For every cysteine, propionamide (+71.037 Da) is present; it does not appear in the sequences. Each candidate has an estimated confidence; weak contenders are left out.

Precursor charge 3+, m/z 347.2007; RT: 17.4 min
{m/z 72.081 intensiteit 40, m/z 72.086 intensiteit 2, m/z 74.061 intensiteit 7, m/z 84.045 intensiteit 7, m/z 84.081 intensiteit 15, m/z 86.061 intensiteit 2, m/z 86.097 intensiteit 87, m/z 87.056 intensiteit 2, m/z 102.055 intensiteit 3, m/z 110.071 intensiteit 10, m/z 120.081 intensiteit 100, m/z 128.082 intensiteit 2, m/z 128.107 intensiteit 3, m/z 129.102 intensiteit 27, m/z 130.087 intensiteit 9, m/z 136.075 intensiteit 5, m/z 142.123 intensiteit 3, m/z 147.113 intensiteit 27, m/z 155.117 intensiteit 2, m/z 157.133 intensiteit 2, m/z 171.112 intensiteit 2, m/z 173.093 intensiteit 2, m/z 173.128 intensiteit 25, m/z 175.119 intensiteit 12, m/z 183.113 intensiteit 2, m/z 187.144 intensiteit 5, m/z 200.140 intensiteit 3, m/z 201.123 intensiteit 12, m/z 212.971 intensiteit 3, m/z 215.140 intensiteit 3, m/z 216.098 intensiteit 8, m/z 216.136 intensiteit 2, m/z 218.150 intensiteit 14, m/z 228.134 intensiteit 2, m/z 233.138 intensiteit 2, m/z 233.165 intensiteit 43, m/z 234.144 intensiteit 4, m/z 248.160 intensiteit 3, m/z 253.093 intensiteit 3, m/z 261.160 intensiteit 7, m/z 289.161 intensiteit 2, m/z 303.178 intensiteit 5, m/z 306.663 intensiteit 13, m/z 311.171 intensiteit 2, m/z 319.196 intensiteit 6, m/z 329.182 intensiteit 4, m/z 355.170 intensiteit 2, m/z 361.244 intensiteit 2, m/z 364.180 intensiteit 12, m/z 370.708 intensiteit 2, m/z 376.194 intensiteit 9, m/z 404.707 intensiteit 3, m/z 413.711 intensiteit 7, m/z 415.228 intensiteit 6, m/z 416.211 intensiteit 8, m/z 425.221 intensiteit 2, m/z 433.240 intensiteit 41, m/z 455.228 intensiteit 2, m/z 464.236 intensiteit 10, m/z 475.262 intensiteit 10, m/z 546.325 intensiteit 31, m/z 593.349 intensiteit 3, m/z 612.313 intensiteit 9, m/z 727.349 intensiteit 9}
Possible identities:
* VTVKPPDQR (strong)
Mods: none; Theoretical neutral mass: 1038.5822 Da; Intensity explained: 27%; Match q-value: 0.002; Protein: Pleckstrin homology domain-containing family A member 7 (PLEKHA7, A0A3Q1LRZ5); Precursor neutral mass: 1038.580 Da
Annotation: imm V (72.081) | imm T (74.061) | imm Q-NH3 (84.045) | imm K-NH3 (84.081) | a_2 (173.128) | y_1 (175.119) | b_2-H2O (183.113) | b_2 (201.123) | y_2 (303.178) | y_5 2+ (306.663) | y_6 2+ (370.708) | b_8 2+ (433.240) | y_5 (612.313)

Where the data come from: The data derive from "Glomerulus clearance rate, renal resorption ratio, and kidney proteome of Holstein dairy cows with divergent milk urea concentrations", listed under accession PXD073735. Sample species: Bos taurus. Sample details: strain: German Holstein; material: kidney cortex and medulla; medium: total mixed ration, 15% crude protein. Protein digestion was performed with trypsin. These spectra were measured on Q Exactive HF.